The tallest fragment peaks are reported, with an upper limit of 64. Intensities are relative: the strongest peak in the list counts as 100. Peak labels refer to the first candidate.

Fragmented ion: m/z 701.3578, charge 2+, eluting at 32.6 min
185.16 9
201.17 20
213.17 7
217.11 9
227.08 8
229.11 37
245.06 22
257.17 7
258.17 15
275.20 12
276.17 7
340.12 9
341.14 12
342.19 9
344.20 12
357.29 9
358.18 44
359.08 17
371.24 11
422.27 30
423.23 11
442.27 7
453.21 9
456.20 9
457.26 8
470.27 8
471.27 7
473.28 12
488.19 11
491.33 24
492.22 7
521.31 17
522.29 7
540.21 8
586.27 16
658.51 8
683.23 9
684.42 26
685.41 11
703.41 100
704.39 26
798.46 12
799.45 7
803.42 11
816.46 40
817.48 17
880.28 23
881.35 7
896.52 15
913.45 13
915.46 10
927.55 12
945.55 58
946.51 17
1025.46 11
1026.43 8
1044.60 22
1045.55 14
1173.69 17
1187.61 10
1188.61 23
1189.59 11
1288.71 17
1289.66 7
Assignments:
- y5, 491.33
- y7 +PD, 703.41
- y8 +L, 816.46
- y9 +E, 945.55
- y10 +V, 1044.60
- y11 +E, 1173.69
- y12 +D, 1288.71
- b2 +ID, 229.11
- b3 +E, 358.18
- b4 +V, 457.26
- b5 +E, 586.27
- y2-NH3, 217.11
- y8-H2O, 798.46
- y9-H2O, 927.55
- b3-H2O, 340.12
- a2, 201.17
- y5-H2O or y9++, 473.28
- y5 iso1, 492.22
- y7 iso1, 704.39
- y8 iso1, 817.48
- y9 iso1, 946.51
- y10 iso1, 1045.55
- y12 iso1, 1289.66
Likeliest peptide: IDEVELPDGSLSK
Assignment confidence: near certain
Calculated mass: 1400.7035 Da; Error: -1.7 ppm; Matched intensity: 53%; Bonds covered: 7 of 12; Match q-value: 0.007; Precursor neutral mass: 1400.701 Da

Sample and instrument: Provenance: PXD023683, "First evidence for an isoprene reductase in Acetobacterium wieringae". Sample conditions: organism: enrichment culture (Acetobacterium wieringae and Comamonas sp.); material: cells; medium: H2/bicarbonate minimal medium; treatment: isoprene; time: 10 days. Proteins were cut into peptides with trypsin. These are HCD spectra acquired on Orbitrap Fusion Lumos. Low-resolution MS/MS; allow 0.5 m/z on fragment masses.